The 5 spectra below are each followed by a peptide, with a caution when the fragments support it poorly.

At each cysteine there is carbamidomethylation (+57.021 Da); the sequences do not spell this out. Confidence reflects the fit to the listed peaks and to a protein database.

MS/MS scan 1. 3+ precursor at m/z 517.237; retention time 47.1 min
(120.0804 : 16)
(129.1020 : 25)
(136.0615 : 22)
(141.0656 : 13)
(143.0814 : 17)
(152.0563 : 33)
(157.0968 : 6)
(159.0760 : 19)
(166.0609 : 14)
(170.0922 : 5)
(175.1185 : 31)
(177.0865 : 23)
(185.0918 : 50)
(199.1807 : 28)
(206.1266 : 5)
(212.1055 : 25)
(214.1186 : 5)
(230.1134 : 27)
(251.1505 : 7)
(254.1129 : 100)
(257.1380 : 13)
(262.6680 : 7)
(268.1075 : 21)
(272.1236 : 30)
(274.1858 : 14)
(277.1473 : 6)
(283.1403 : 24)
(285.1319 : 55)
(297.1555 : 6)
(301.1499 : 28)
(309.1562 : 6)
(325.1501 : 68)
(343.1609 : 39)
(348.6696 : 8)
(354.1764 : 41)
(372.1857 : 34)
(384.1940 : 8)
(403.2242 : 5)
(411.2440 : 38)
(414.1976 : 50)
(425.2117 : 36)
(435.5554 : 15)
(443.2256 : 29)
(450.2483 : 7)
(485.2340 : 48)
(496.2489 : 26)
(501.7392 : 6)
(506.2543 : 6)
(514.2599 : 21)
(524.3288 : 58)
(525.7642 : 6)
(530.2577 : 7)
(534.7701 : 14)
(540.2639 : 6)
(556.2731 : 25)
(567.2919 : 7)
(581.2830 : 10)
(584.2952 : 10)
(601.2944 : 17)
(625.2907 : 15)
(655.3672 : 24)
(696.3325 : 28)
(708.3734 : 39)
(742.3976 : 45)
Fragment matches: 175.1185 y1, 274.1858 y2, 411.2440 y3, 206.1266 y3^2, 524.3288 y4, 262.6680 y4^2, 655.3672 y5, 742.3976 y6, 285.1319 b2, 384.1940 b3, 506.2543 y9-H3PO4^2, 534.7701 y10-H3PO4^2, 584.2952 y11-H3PO4^2, 212.1055 b4-H2O^2, 581.2830 b6-H3PO4, 257.1380 a2, 120.0804 F immonium
Match: FHVGS(+79.97)AESMLHVR
Chance of being right: 0.90
Elemental formula: C64H101N20O21PS; Precursor neutral mass: 1548.689 Da

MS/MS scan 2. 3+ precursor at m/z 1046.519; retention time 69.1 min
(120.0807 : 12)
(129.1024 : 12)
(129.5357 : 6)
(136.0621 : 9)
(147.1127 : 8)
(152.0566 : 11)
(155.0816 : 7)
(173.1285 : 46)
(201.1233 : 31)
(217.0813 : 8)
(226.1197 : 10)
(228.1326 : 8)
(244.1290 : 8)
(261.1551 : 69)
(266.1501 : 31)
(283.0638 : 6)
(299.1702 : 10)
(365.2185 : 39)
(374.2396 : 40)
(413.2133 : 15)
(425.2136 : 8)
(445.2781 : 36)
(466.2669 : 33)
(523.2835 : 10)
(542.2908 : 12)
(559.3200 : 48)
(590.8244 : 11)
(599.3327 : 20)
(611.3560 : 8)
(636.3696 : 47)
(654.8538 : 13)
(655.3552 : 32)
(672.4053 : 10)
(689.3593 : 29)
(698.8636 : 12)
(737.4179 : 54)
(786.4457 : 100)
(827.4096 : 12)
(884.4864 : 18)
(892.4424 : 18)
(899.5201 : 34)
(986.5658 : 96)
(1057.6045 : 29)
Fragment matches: 147.1127 y1, 261.1551 y2, 374.2396 y3, 445.2781 y4, 559.3200 y5, 672.4053 y6, 786.4457 y7, 899.5201 y8, 986.5658 y9, 1057.6045 y10, 201.1233 b2, 466.2669 b5, 129.1024 y1-H2O, 244.1290 y2-NH3, 542.2908 y5-NH3, 173.1285 a2, 228.1326 internal IN, 266.1501 internal PPA, 299.1702 internal LNA, 365.2185 internal VPPA, 413.2133 internal NLNA, 523.2835 internal PPAVTG, 120.0807 F immonium
Match: TVPPAVTGITFLSGGQS(+79.97)EEEASINLNAINK
Chance of being right: 0.30
Competing matches: TVPPAVTGITFLS(+79.97)GGQSEEEASINLNAINK (prob. 0.20); TVPPAVT(+79.97)GITFLSGGQSEEEASINLNAINK (prob. 0.20); TVPPAVTGIT(+79.97)FLSGGQSEEEASINLNAINK (prob. 0.15)
Protein's organism: Homo sapiens; Precursor neutral mass: 3136.535 Da

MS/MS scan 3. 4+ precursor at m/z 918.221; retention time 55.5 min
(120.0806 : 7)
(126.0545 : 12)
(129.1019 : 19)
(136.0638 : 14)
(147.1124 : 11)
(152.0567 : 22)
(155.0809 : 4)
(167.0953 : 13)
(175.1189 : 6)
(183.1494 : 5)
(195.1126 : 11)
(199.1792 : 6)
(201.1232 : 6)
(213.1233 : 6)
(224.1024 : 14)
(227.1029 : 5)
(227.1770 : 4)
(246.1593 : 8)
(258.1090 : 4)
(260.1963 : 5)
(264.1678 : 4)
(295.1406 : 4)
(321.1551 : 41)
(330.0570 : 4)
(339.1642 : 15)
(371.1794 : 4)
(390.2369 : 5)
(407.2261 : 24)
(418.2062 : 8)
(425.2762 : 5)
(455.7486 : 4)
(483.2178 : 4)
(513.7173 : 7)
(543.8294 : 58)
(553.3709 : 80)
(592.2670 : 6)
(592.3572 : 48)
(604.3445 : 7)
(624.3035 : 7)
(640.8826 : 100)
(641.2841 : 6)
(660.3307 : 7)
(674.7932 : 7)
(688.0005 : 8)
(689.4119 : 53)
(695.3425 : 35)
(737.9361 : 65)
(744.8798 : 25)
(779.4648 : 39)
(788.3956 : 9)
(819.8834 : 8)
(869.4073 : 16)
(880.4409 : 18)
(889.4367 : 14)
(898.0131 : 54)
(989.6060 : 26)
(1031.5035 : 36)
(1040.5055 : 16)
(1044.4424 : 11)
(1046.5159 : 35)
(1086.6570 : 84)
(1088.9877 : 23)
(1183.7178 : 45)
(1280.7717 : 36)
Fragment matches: 147.1124 y1, 260.1963 y2, 553.3709 y5, 779.4648 y7, 390.2369 y7^2, 989.6060 y9, 1086.6570 y10, 543.8294 y10^2, 1183.7178 y11, 592.3572 y11^2, 1280.7717 y12, 640.8826 y12^2, 689.4119 y13^2, 737.9361 y14^2, 604.3445 b5, 624.3035 b11^2, 695.3425 b13^2, 744.8798 b14^2, 788.3956 b15^2, 889.4367 b17^2, 129.1019 y1-H2O, 898.0131 y18-H3PO4^2, 880.4409 b17-H2O^2, 155.0809 internal PG, 195.1126 internal PP, 227.1029 internal PE, 258.1090 internal ADA
Match: KPSKYPLCSADAAVSTTPPGS(+79.97)PPPPPPLPEPPVLK
Chance of being right: 0.70
Competing matches: KPSKYPLCSADAAVSTT(+79.97)PPGSPPPPPPLPEPPVLK (prob. 0.15)
Protein's organism: Homo sapiens; Precursor neutral mass: 3668.855 Da

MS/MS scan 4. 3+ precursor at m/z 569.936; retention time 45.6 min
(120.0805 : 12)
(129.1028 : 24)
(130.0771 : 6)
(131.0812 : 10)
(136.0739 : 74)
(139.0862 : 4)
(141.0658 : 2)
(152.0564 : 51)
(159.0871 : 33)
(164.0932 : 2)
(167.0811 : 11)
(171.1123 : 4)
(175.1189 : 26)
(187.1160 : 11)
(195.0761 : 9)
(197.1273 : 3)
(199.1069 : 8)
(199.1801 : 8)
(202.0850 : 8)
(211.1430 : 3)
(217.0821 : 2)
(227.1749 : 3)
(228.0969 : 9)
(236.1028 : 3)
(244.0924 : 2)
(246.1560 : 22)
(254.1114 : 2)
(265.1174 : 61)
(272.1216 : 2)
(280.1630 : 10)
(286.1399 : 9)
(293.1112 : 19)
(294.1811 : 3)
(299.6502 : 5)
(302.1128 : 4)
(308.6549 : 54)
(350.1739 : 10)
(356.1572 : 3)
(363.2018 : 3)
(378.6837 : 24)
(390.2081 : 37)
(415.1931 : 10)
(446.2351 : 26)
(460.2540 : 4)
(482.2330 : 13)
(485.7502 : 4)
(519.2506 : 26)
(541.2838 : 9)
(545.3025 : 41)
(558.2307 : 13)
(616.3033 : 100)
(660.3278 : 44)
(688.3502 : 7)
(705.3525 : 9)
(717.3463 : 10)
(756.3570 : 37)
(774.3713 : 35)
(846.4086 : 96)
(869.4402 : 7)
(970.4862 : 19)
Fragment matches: 175.1189 y1, 390.2081 y3, 519.2506 y4, 616.3033 y5, 308.6549 y5^2, 717.3463 y6, 774.3713 y7, 299.6502 y5-H2O^2, 350.1739 y6-H2O^2, 756.3570 y7-H2O, 378.6837 y7-H2O^2, 869.4402 y8-H2O, 970.4862 y9-H3PO4, 485.7502 y9-H3PO4^2, 141.0658 b2-H2O, 228.0969 b3-H2O, 131.0812 a2, 254.1114 internal SSP-H2O, 272.1216 internal SSP
Match: ASSPSPLT(+79.97)IGTPESQR
Chance of being right: 0.45
Competing matches: ASSPSPLTIGT(+79.97)PESQR (prob. 0.40)
Protein's organism: Homo sapiens; Precursor neutral mass: 1706.786 Da

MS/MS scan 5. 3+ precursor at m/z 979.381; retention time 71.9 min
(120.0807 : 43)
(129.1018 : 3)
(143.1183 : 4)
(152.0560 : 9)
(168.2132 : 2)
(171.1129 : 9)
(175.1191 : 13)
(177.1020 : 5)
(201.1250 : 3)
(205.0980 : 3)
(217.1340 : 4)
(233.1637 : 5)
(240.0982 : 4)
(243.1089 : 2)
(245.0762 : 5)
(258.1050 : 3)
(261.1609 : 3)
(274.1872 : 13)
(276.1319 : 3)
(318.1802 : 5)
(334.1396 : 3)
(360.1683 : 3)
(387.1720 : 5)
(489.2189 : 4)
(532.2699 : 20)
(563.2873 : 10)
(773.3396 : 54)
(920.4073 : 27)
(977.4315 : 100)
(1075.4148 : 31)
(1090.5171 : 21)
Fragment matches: 175.1191 y1, 274.1872 y2, 532.2699 y4, 1075.4148 y9, 171.1129 b2, 318.1802 b3, 773.3396 y7-H3PO4, 387.1720 y7-H3PO4^2, 920.4073 y8-H3PO4, 977.4315 y9-H3PO4, 489.2189 y9-H3PO4^2, 1090.5171 y10-H3PO4, 143.1183 a2, 177.1020 internal FG-CO, 205.0980 internal FG, 233.1637 internal FL-CO, 245.0762 internal ED, 261.1609 internal FL, 276.1319 internal QF, 334.1396 internal FGE, 120.0807 F immonium
Match: AVFGES(+79.97)GGGGGSGEDEQFLGFGS(+79.97)DEEVR
Chance of being right: 0.55
Competing matches: AVFGESGGGGGS(+79.97)GEDEQFLGFGS(+79.97)DEEVR (prob. 0.30)
Protein's organism: Homo sapiens; Precursor neutral mass: 2935.121 Da

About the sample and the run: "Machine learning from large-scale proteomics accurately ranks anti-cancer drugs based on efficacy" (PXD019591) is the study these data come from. The sample was obtained from Homo sapiens. Cleaved with trypsin. MS instrument: Q Exactive Plus.